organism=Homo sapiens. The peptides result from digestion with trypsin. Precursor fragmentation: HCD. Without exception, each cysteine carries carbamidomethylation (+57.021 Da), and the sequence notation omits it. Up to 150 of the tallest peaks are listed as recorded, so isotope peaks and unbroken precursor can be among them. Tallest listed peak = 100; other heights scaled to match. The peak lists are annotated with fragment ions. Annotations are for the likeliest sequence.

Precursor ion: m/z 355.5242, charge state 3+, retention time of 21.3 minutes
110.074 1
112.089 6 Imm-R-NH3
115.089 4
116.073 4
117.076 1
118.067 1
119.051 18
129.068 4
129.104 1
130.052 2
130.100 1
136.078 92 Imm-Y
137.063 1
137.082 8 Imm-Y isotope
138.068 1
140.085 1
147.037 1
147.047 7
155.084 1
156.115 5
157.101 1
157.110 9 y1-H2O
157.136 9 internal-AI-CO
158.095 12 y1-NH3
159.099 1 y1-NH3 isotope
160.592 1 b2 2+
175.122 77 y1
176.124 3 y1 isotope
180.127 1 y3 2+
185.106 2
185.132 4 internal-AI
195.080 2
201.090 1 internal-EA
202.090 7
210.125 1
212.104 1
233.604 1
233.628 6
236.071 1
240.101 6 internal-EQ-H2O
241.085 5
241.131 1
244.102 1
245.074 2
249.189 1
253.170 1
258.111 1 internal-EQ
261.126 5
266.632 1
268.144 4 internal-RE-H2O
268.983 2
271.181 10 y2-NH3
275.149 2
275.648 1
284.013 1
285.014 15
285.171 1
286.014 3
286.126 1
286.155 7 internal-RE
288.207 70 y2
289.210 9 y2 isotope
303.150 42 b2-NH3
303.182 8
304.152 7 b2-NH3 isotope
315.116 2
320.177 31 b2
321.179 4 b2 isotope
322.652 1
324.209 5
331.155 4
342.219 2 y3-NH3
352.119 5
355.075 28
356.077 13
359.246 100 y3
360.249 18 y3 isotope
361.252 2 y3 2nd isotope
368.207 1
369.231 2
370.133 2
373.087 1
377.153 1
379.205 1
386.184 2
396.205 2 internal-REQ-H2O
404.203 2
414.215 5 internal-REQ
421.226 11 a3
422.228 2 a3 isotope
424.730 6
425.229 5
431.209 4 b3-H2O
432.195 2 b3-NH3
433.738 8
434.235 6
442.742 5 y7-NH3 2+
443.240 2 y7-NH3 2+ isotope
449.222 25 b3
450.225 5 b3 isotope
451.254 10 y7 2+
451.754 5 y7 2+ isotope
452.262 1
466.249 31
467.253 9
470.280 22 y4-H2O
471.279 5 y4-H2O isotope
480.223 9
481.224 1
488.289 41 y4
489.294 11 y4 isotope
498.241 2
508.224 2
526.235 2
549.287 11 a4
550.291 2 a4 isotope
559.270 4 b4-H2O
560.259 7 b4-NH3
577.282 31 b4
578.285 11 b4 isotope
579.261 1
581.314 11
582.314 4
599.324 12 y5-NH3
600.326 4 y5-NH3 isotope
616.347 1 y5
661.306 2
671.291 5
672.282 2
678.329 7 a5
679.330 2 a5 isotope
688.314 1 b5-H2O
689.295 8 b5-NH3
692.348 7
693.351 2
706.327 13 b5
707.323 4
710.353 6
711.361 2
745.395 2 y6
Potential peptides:
1) YREQEAIR: 99%
Chemical formula: C45H73N15O15
Matched intensity: 71%
Bond coverage: 7 of 7
Taxon: Homo sapiens
Order not fixed by the main ion series: none